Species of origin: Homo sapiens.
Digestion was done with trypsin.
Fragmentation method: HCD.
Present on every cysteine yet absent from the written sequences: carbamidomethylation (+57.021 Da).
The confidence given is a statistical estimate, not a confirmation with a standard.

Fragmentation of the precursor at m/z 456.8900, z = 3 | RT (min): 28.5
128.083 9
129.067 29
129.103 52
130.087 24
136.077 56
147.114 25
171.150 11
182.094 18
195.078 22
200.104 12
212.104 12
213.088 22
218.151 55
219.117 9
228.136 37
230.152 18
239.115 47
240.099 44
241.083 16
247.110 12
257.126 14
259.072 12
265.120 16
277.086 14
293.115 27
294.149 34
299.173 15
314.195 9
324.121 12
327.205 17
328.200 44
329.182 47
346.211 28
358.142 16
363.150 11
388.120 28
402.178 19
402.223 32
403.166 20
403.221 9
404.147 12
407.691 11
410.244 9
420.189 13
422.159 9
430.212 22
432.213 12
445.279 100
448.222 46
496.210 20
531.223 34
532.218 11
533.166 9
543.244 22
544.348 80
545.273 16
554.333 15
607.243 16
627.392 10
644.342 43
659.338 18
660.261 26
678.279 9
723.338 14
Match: QQYEEM[Oxidation]VVQAK (firm)
Intensity explained: 59%
Bond coverage: 8 of 10
What each peak is: 129.103 (y1-H2O), 130.087 (y1-NH3), 136.077 (immonium Y), 147.114 (y1), 200.104 (QA internal), 218.151 (y2), 228.136 (VQ internal), 239.115 (b2-H2O), 240.099 (b2-NH3), 257.126 (b2), 265.120 (YE-CO internal), 277.086 (EM[Oxidation] internal), 293.115 (YE internal), 299.173 (VQA internal), 327.205 (VVQ internal), 328.200 (y3-H2O), 329.182 (y3-NH3), 346.211 (y3), 402.178 (b3-H2O), 403.166 (b3-NH3), 404.147 (YEE-H2O internal), 420.189 (b3), 422.159 (YEE internal), 445.279 (y4), 531.223 (b4-H2O), 544.348 (y5), 660.261 (b5-H2O), 678.279 (b5)